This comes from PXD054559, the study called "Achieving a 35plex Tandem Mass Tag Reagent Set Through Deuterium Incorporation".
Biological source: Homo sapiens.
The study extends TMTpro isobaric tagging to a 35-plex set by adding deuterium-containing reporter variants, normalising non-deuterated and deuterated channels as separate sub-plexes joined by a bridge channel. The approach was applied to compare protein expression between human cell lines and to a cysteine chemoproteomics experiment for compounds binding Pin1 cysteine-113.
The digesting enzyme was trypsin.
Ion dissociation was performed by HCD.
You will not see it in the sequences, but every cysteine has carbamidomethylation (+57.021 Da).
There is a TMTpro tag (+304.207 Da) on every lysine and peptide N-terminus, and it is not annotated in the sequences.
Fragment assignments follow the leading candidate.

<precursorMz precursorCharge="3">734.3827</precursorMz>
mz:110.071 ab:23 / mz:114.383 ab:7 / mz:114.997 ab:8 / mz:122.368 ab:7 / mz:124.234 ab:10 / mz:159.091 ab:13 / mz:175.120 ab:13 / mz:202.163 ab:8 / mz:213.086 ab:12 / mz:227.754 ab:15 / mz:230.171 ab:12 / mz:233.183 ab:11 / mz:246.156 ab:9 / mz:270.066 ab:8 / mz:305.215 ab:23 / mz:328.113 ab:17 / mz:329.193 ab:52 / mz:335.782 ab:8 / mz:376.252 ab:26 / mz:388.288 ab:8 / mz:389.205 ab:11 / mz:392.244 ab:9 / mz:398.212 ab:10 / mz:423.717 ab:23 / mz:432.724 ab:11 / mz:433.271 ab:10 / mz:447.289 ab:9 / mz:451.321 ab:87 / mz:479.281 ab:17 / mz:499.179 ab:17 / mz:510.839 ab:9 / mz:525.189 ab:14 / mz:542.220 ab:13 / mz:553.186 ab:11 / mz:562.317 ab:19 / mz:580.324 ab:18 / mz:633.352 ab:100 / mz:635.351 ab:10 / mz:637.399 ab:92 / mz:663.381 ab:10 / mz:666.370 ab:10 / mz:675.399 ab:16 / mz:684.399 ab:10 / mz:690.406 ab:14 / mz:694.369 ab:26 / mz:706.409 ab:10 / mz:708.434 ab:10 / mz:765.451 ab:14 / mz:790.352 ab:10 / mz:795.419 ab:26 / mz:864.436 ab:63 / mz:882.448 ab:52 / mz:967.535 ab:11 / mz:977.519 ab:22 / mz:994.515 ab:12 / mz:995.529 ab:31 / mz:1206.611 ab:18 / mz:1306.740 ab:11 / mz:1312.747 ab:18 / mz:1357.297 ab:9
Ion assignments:
| m/z | ion |
|---|---|
| 451.32 | y(1) +K |
| 637.40 | y(2) +W |
| 708.43 | y(3) +A |
| 765.45 | y(4) +G |
| 994.52 | y(6) +DN |
| 1206.61 | y(8) +PD |
| 392.24 | b(1) +S |
| 479.28 | b(2) +S |
| 580.32 | b(3) +T |
| 694.37 | b(4) +N |
| 795.42 | b(5) +T |
| 882.45 | b(6) +S |
| 995.53 | b(7) +L |
| 562.32 | b(3)-H2O |
| 864.44 | b(6)-H2O |
| 977.52 | b(7)-H2O |
| 666.37 | a(4) |
| 967.54 | a(7) |
| 213.09 | internal-PD |
| 328.11 | internal-PDD |
| 499.18 | internal-PDDNG |
| 159.09 | imm. W |
| 305.22 | tag ion |
Candidates, best first:
1. SSTNTSLPDDNGAWK: very high, 99%
Modified residues: only the fixed ones | Molecular formula: C82[13C]14H151N21[15N]4O33 | Precursor error: +0.2 ppm | Share of listed intensity explained: 52% | Bond coverage: 12 of 14 | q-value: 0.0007 | Species: Homo sapiens | Stretches of unproven order: P8-D9, D10-N11